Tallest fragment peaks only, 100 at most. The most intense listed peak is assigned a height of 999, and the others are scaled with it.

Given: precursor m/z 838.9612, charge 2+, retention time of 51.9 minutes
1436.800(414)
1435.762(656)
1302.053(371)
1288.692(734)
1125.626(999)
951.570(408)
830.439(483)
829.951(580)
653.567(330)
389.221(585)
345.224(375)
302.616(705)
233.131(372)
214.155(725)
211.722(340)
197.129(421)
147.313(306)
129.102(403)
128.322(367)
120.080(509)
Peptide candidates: {"QLFYSSTHVIGVGIR": "90%"}
Calculated monoisotopic mass: 1675.9046 Da
Explained intensity: 60%
Bonds covered: 5 of 14
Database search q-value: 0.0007
Species: Aspergillus brasiliensis
Precursor neutral mass: 1675.908 Da
Order taken from the database: Q1-L2, T7-V12, G13-R15
Labelled peaks:
y3 +GIR	345.224
y9	951.570
y11 +SS	1125.626
y12 +Y	1288.692
y13 +F	1435.762
b3 +QLF	389.221
a2	214.155
precursor-H2O^2+	829.951
precursor-NH3^2+	830.439
imm(F)	120.080

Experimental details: The sample under study is from Aspergillus brasiliensis CBS 101740. Cleavage enzyme: trypsin. Run on Q Exactive HF.